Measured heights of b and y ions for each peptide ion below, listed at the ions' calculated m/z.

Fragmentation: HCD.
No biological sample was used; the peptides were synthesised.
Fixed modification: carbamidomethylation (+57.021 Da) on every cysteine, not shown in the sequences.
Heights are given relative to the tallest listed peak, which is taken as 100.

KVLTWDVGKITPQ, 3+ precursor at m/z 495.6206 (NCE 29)
147.076;32 = y1
228.171;7 = b2
244.129;100 = y2
314.694;6 = b5²⁺
341.255;19 = b3
345.177;15 = y3
371.727;8 = y7²⁺
372.208;5 = b6²⁺
421.742;1 = b7²⁺
442.302;23 = b4
458.261;1 = y4
570.842;10 = b10²⁺
586.356;7 = y5
621.366;39 = b11²⁺
628.382;12 = b5
643.377;90 = y6
669.893;6 = b12²⁺
742.446;20 = y7
743.409;98 = b6
842.477;8 = b7
857.473;11 = y8
899.499;3 = b8
1027.594;3 = b9
1241.725;1 = b11

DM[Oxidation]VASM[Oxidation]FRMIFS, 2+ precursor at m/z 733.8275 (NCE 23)
106.050;1 = y1
253.118;100 = y2
263.070;73 = b2
362.138;52 = b3
366.202;5 = y3
433.175;29 = b4
485.710;16 = b8²⁺
497.243;5 = y4
520.207;5 = b5
551.230;78 = b9²⁺
602.796;4 = y10²⁺
607.772;92 = b10²⁺
653.344;10 = y5
676.314;2 = y11²⁺
681.306;77 = b11²⁺
800.412;15 = y6
814.311;4 = b7
947.448;11 = y7
970.412;10 = b8
1034.480;46 = y8
1101.453;28 = b9
1105.517;52 = y9
1204.585;29 = y10
1214.537;85 = b10

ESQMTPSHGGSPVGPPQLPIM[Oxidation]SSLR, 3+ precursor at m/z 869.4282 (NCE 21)
175.119;2 = y1
217.082;1 = b2
288.203;1 = y2
345.140;7 = b3
375.235;1 = y3
410.223;14 = y7²⁺
462.267;3 = y4
466.765;4 = y8²⁺
476.181;4 = b4
550.227;2 = b11²⁺
577.229;8 = b5
579.321;6 = y10²⁺
598.754;1 = b12²⁺
609.302;3 = y5
627.847;100 = y11²⁺
648.288;4 = b13²⁺
656.358;72 = y12²⁺
676.799;12 = b14²⁺
722.387;2 = y6
725.325;11 = b15²⁺
754.419;22 = y14²⁺
773.851;2 = b16²⁺
797.935;2 = y15²⁺
819.439;70 = y7
826.445;2 = y16²⁺
837.881;13 = b17²⁺
854.956;1 = y17²⁺
894.423;36 = b18²⁺
898.372;2 = b8
923.486;1 = y18²⁺
932.523;10 = y8
967.002;1 = y19²⁺
999.491;1 = b20²⁺
1012.415;1 = b10
1015.528;31 = y20²⁺
1060.582;3 = y9
1066.052;14 = y21²⁺
1073.009;1 = b21²⁺
1099.447;11 = b11
1131.572;8 = y22²⁺
1157.635;24 = y10
1254.688;7 = y11
1295.568;26 = b13
1311.709;7 = y12
1352.590;26 = b14
1674.754;1 = b17
1787.838;2 = b18